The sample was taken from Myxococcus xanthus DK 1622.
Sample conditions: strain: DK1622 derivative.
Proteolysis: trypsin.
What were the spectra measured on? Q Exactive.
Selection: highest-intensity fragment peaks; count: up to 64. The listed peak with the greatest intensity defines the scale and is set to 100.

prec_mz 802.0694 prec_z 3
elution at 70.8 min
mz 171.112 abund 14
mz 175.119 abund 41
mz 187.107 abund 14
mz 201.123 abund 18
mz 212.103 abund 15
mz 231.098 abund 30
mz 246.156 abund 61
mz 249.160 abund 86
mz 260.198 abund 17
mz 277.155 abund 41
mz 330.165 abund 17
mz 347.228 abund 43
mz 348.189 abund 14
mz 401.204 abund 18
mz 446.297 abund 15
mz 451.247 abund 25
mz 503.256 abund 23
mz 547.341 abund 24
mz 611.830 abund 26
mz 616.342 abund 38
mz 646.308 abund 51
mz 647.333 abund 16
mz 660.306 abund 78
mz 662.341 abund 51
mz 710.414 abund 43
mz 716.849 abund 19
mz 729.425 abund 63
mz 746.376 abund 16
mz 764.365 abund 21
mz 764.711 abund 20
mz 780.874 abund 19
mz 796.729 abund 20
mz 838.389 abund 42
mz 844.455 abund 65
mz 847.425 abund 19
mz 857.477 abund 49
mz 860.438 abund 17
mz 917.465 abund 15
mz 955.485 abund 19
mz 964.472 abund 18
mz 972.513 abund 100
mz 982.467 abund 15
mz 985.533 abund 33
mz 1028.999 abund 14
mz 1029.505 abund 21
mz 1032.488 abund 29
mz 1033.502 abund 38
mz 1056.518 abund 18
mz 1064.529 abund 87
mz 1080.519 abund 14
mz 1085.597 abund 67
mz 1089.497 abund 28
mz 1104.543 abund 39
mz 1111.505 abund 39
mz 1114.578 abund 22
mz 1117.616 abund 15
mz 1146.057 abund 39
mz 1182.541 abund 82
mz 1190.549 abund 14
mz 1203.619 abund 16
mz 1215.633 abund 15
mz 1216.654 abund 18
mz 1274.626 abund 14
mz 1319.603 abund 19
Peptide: IYAESFRDEAHLQDILQEAR
Assignment confidence: firm
Competing matches: -
Elemental formula: C105H162N30O35
Calculated monoisotopic mass: 2403.1819 Da
Matched intensity: 56%
Cleavages seen: 15 of 19
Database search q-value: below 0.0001
Taxon: Myxococcus xanthus
Precursor neutral mass: 2403.186 Da
Residues the ladder does not order: E4-F6, R7-D8, Q17-E18
Fragment annotation: 175.119 (y1) | 246.156 (y2) | 249.160 (a2) | 277.155 (b2) | 348.189 (b3) | 503.256 (y4) | 611.830 (y10 2+) | 616.342 (y5) | 660.306 (b11 2+) | 716.849 (b12 2+) | 729.425 (y6) | 780.874 (b13 2+) | 838.389 (b14 2+) | 844.455 (y7) | 847.425 (y14 2+) | 955.485 (y8-NH3) | 972.513 (y8) | 982.467 (b8) | 1028.999 (y17 2+) | 1029.505 (y17 2+ isotope) | 1064.529 (y18 2+) | 1085.597 (y9) | 1111.505 (b9) | 1146.057 (y19 2+) | 1182.541 (b10) | 1319.603 (b11)
Probably mixed in: FFRPNPTGDGTTEQFYTVSIK/3 at m/z 802.40, with 260.198 (y2) | 347.228 (y3) | 446.297 (y4) | 451.247 (b3) | 662.341 (b5) | 857.477 (y7) | 860.438 (b7) | 917.465 (b8) | 985.533 (y8) | 1032.488 (b9) | 1114.578 (y9) | 1215.633 (y10)